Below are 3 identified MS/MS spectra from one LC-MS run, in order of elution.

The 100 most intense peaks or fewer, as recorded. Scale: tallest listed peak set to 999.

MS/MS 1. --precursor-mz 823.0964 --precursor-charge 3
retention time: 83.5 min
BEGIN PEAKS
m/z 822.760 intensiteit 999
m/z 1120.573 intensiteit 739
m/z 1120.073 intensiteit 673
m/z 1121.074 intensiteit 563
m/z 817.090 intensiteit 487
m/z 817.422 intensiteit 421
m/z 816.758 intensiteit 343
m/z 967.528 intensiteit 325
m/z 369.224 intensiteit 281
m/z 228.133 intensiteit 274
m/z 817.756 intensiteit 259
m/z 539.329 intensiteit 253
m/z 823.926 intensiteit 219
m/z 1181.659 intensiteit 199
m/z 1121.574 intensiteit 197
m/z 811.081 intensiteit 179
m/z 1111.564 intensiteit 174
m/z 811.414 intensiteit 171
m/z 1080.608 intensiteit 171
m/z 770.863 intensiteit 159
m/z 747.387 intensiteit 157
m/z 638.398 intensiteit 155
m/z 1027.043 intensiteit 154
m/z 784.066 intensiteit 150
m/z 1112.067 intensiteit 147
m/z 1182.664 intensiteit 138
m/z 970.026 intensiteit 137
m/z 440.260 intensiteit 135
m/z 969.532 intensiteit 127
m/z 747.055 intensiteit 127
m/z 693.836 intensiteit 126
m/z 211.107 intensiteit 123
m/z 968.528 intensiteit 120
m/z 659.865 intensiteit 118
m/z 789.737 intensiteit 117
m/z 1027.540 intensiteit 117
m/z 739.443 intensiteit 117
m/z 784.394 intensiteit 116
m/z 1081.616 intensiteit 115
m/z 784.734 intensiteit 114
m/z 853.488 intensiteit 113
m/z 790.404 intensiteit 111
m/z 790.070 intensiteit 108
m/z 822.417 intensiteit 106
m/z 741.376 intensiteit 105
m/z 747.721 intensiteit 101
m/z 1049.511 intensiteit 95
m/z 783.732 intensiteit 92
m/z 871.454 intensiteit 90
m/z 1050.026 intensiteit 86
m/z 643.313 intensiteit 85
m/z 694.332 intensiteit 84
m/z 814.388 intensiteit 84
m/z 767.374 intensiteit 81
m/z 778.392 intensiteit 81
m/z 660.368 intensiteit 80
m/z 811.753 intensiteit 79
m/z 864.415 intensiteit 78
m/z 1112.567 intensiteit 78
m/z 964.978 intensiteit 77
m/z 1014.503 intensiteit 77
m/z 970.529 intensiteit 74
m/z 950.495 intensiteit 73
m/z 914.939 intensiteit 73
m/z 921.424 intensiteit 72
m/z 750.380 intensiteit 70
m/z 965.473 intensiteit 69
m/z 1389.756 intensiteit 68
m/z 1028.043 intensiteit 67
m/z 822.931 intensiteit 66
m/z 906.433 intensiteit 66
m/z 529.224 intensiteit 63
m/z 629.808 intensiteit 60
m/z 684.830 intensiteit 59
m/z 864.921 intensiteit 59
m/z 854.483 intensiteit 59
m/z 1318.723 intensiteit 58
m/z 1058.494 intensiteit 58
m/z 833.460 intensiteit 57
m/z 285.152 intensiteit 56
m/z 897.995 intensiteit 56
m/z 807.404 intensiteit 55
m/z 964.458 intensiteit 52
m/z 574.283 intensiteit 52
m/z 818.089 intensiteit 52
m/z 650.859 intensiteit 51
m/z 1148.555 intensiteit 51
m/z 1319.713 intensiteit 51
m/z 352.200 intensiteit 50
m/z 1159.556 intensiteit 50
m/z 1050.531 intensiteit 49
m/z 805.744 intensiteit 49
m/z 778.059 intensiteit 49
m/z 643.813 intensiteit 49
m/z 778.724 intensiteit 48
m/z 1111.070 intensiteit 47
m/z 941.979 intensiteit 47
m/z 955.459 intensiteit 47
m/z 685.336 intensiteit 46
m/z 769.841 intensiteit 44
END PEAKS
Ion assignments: 369.224 = y3 +PPR, 440.260 = y4 +A, 539.329 = y5 +V, 638.398 = y6 +V, 739.443 = y7 +T, 853.488 = y8 +N, 967.528 = y9 +N, 1080.608 = y10 +L, 1181.659 = y11 +T, 1318.723 = y12 +H, 659.865 = y12++, 1389.756 = y13 +A, 833.460 = y15++ +YL, 969.532 = y18++ +GSK, 1027.043 = y19++ +D, 1120.073 = y21++ +GE, 747.055 = y21+++, 789.737 = y22+++ +Q, 228.133 = b2 +VQ, 285.152 = b3 +G, 529.224 = b5 +ED, 1148.555 = b11, 643.313 = b12++ +H, 693.836 = b13++ +T, 750.380 = b14++ +L, 807.404 = b15++ +N, 864.415 = b16++ +N, 914.939 = b17++ +T, 352.200 = y3-NH3, 950.495 = y9-NH3, 650.859 = y12-H2O++, 1111.070 = y21-H2O++, 1111.564 = y21-NH3++, 211.107 = b2-NH3, 684.830 = b13-H2O++, 741.376 = b14-H2O++, 906.433 = b17-NH3++, 955.459 = b18-H2O++, 816.758 = precursor-H2O+++, 822.760 = precursor+++, 643.813 = b12++ M+1, 660.368 = y12++ M+1, 685.336 = b13-H2O++ M+1, 694.332 = b13++ M+1, 747.387 = y21+++ M+1, 747.721 = y21+++ M+2, 790.070 = y22+++ M+1, 790.404 = y22+++ M+2, 817.090 = precursor-H2O+++ M+1, 817.422 = precursor-H2O+++ M+2, 817.756 = precursor-H2O+++ M+3, 864.921 = b16++ M+1, 968.528 = y9 M+1, 970.026 = y18++ M+1, 970.529 = y18++ M+2, 1027.540 = y19++ M+1, 1028.043 = y19++ M+2, 1081.616 = y10 M+1, 1112.067 = y21-NH3++ M+1, 1112.567 = y21-NH3++ M+2, 1120.573 = y21++ M+1, 1121.074 = y21++ M+2, 1121.574 = y21++ M+3, 1182.664 = y11 M+1
Plausible peptides:
* VQGEDGSKYLAHTLNNTVVAPPR selected as M+1 - near certain
Mods: none | Calculated monoisotopic mass: 2465.2663 Da

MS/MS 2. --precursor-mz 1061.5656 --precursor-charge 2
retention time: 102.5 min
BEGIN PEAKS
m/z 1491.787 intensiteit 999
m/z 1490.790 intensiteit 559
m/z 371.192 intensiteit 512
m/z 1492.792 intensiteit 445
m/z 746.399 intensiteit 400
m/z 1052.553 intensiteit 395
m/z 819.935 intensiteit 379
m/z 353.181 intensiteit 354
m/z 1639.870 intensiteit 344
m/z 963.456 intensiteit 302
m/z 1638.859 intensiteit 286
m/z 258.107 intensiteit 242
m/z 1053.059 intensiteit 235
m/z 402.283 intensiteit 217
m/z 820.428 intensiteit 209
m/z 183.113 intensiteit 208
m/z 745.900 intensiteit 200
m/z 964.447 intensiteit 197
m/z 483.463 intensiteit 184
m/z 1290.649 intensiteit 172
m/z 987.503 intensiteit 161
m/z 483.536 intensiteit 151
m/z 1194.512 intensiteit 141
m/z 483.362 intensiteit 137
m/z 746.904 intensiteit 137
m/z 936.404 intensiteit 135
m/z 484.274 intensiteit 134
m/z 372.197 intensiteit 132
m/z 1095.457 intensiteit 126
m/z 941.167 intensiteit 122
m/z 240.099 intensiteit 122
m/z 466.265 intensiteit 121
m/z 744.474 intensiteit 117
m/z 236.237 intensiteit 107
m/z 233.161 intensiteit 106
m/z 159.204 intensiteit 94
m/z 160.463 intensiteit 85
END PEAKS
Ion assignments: 402.283 = y3 +KVR, 744.474 = y6 +KVD, 1490.790 = y12, 745.900 = y12++, 258.107 = b2 +EQ, 371.192 = b3 +L, 484.274 = b4 +I, 240.099 = b2-H2O, 353.181 = b3-H2O, 466.265 = b4-H2O, 1052.553 = precursor-NH3++, 372.197 = b3 M+1, 746.399 = y12++ M+1, 746.904 = y12++ M+2, 1053.059 = precursor-NH3++ M+1, 1491.787 = y12 M+1, 1492.792 = y12 M+2
Plausible peptides:
* EQLIFPEIEYDKVDKVR selected as M+1 - very likely
Mods: none | Calculated monoisotopic mass: 2120.1154 Da

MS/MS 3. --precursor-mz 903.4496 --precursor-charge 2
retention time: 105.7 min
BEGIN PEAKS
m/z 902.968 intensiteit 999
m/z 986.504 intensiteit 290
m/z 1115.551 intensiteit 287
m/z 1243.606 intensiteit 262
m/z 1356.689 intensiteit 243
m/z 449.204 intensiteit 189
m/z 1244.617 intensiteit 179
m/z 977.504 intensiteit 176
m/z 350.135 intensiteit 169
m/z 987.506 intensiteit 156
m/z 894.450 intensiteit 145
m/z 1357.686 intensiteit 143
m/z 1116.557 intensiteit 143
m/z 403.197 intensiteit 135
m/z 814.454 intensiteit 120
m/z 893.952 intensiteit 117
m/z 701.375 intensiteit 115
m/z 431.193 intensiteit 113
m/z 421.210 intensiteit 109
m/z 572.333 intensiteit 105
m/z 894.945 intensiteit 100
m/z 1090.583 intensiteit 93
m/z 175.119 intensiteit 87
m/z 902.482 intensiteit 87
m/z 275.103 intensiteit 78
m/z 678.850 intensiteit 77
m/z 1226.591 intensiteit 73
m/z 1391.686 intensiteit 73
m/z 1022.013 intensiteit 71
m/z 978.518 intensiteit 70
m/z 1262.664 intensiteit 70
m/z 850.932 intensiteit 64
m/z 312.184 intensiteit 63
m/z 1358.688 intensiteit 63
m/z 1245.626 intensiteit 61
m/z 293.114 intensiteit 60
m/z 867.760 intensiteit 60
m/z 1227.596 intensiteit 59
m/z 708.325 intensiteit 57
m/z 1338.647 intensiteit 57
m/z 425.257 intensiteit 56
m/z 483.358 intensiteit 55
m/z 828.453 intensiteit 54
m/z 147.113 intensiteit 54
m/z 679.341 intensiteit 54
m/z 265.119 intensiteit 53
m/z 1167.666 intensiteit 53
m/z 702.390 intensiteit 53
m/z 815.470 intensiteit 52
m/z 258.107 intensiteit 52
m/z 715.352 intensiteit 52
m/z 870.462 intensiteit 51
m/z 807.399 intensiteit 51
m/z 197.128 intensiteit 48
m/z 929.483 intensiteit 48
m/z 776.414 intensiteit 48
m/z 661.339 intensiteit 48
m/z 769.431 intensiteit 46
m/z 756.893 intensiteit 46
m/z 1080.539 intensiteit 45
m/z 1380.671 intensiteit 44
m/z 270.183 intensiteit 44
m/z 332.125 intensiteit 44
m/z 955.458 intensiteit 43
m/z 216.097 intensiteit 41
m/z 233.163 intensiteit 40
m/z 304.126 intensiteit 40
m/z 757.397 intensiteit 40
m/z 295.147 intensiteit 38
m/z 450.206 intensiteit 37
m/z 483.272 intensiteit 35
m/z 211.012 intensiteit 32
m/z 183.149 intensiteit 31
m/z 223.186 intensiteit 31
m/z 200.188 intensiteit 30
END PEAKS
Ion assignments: 175.119 = y1 +R, 425.257 = y3 +LH, 572.333 = y4 +F, 701.375 = y5 +E, 814.454 = y6 +I, 929.483 = y7 +D, 986.504 = y8 +G, 1115.551 = y9 +E, 1243.606 = y10 +Q, 1356.689 = y11 +I, 678.850 = y11++, 756.893 = y13++ +GV, 293.114 = b2 +EY, 350.135 = b3 +G, 449.204 = b4 +V, 295.147 = y2-NH3, 1226.591 = y10-NH3, 275.103 = b2-H2O, 332.125 = b3-H2O, 431.193 = b4-H2O, 265.119 = a2, 421.210 = a4, 893.952 = precursor-H2O++, 258.107 = QE internal, 270.183 = GVI internal, 450.206 = b4 M+1, 757.397 = y13++ M+1, 894.450 = precursor-H2O++ M+1, 894.945 = precursor-H2O++ M+2, 987.506 = y8 M+1, 1116.557 = y9 M+1, 1227.596 = y10-NH3 M+1, 1244.617 = y10 M+1, 1245.626 = y10 M+2, 1357.686 = y11 M+1, 1358.688 = y11 M+2
Plausible peptides:
* EYGVIQEGDIEFLHR selected as M+1 - near certain
Mods: none | Calculated monoisotopic mass: 1803.8792 Da

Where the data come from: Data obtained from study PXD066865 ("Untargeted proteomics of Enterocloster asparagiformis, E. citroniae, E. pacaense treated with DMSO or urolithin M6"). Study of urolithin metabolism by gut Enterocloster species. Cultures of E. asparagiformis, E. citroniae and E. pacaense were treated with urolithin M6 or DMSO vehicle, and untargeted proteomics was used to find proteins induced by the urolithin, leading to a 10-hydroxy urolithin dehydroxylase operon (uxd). Conditions of this sample: material: cell lysate; treatment: vehicle (DMSO); time: 4 h. Proteins were digested with trypsin. Instrument: Orbitrap Fusion.